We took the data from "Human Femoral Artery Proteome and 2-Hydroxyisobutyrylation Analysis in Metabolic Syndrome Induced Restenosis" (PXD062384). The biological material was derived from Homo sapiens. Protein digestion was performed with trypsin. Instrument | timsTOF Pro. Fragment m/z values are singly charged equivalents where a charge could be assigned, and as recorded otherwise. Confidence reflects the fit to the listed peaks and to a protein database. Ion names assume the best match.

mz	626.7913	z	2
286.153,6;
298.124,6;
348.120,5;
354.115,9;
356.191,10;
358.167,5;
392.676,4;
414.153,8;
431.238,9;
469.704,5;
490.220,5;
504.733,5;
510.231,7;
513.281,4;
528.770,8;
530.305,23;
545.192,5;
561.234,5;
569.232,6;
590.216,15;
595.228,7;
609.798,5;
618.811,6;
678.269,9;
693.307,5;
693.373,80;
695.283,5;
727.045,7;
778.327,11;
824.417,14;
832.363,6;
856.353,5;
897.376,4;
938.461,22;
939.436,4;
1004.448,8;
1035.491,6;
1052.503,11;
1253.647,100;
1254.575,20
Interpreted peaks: 431.238: y3 +QQR, 530.305: y4 +V, 693.373: y5 +Y, 824.417: y6 +M, 938.461: y7 +N, 1052.503: y8 +N, 286.153: y2-17, 513.281: y4-17, 1035.491: y8-17
Plausible peptides:
1) AENNMYVQQR (99%)
Modifications: none; Molecular formula: C51H81N17O18S; Precursor error: +1.1 ppm; Backbone bonds with an ion: 6 of 9; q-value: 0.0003; Observed mass: 1251.568 Da; Stretches of unproven order: A1-E2, Q8-R10